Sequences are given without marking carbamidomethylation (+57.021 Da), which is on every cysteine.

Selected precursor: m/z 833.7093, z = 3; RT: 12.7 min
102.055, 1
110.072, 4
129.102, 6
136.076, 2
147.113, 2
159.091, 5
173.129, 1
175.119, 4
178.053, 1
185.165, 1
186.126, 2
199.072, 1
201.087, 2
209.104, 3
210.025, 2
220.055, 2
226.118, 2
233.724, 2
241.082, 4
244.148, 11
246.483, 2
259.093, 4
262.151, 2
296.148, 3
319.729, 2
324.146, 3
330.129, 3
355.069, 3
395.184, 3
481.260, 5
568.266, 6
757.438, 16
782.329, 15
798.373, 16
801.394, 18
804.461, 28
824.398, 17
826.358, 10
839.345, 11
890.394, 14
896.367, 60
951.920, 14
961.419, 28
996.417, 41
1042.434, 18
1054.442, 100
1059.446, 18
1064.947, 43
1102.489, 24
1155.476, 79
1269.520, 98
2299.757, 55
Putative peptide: LAWHASGTYDKNTGTGGSCGATMR (90%)
Elemental formula: C103H159N33O36S2
Mass error: -0.2 ppm
Bonds covered: 11 of 23
Observed mass: 2498.106 Da
Order not fixed by the main ion series: L1-W3, A5-T8, Y9-D10, G14-T15, S18-M23
Fragment annotation: immonium H (110.072); immonium Y (136.076); immonium W (159.091); y1 (175.119); internal HA (209.104); internal WH-28 (296.148); internal WH (324.146); y7 (782.329); b8 (824.398); y8 (839.345); y9 (896.367); y19-18^2+ (951.920); y20^2+ (996.417); y11 (1054.442); y21^2+ (1064.947); b10 (1102.489); y12 (1155.476); y13 (1269.520)

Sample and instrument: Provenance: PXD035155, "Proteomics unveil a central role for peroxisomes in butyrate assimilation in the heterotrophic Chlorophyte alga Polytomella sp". This one is from Polytomella sp. SAG 198.80. Protein digestion was performed with trypsin. For these measurements the instrument was Q Exactive HF.